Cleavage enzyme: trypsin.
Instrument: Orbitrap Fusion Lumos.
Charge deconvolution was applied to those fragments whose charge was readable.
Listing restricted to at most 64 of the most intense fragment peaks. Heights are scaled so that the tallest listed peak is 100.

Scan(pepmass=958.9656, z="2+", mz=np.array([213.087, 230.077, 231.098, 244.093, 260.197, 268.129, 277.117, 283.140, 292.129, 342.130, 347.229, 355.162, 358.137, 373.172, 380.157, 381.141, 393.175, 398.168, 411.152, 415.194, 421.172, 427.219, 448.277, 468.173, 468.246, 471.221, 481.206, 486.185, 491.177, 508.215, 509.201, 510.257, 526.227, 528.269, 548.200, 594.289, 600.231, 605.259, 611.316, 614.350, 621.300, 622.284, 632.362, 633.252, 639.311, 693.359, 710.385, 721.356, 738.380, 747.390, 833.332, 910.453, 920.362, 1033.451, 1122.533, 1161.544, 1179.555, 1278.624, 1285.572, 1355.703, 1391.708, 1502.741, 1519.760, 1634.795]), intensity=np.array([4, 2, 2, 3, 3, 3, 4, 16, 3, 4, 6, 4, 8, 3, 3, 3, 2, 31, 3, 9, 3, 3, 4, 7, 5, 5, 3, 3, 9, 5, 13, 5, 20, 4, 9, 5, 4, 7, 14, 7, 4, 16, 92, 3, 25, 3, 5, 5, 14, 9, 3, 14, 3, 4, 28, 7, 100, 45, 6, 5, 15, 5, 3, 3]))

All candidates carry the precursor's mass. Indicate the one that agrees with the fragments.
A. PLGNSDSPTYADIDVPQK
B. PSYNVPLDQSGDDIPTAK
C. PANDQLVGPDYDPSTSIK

Choice C (PANDQLVGPDYDPSTSIK). Matched b and y fragment ions: 1 for A, 1 for B and 18 for C.

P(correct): 99%
Peak annotations: 260.197 = y2 | 347.229 = y3 | 448.277 = y4 | 632.362 = y6 | 747.390 = y7 | 910.453 = y8 | 1122.533 = y10 | 1179.555 = y11 | 1278.624 = y12 | 1391.708 = y13 | 1519.760 = y14 | 1634.795 = y15 | 283.140 = b3 | 398.168 = b4 | 526.227 = b5 | 639.311 = b6 | 738.380 = b7 | 1285.572 = b12 | 614.350 = y6-H2O | 1161.544 = y11-H2O | 1502.741 = y14-NH3 | 380.157 = b4-H2O | 381.141 = b4-NH3 | 508.215 = b5-H2O | 509.201 = b5-NH3 | 621.300 = b6-H2O | 622.284 = b6-NH3 | 721.356 = b7-NH3 | 611.316 = a6 | 710.385 = a7 | 213.087 = int(PD) | 230.077 = int(ND) | 244.093 = int(DQ) | 358.137 = int(NDQ) | 373.172 = int(PSTS) | 471.221 = int(NDQL) | 491.177 = int(PDYD)